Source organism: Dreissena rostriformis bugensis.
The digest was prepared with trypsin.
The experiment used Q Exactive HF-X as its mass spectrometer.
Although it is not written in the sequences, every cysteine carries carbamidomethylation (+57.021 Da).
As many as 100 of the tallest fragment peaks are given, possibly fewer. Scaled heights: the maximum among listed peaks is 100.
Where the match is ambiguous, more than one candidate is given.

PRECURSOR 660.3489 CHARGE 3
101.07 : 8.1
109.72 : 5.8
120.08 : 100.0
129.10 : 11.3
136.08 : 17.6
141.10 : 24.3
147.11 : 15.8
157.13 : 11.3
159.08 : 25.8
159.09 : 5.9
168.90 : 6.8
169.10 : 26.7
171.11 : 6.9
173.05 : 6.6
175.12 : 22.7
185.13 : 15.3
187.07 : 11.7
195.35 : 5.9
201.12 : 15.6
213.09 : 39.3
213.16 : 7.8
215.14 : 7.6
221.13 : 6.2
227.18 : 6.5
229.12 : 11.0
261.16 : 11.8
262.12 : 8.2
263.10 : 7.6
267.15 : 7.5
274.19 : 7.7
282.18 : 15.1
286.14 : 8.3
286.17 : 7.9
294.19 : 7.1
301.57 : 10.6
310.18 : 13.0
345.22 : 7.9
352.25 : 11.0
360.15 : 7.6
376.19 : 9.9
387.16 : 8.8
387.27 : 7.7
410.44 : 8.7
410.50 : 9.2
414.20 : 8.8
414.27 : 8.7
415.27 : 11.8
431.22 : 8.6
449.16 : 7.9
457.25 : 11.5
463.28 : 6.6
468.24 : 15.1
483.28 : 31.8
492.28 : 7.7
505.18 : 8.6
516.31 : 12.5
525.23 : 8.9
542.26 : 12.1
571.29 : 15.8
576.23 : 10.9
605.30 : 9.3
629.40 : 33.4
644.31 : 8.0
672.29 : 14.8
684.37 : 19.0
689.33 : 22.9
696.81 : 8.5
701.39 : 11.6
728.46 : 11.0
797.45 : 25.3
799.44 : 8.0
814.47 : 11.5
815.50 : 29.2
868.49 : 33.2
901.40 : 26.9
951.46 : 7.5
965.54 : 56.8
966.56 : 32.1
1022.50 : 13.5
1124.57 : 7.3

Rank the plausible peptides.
{"IGDQQFPDIPALLNFYK": "firm"}

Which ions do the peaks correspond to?
147.11 → y1 +K
310.18 → y2 +Y
457.25 → y3 +F
571.29 → y4 +N
684.37 → y5 +L
797.45 → y6 +L
868.49 → y7 +A
965.54 → y8 +P
483.28 → y8^2
171.11 → b2 +IG
286.14 → b3 +D
414.20 → b4 +Q
542.26 → b5 +Q
689.33 → b6 +F
901.40 → b8 +PD
129.10 → y1-18
525.23 → b5-17
672.29 → b6-17
282.18 → IPA internal
360.15 → FPD internal
101.07 → Q immonium
120.08 → F immonium
136.08 → Y immonium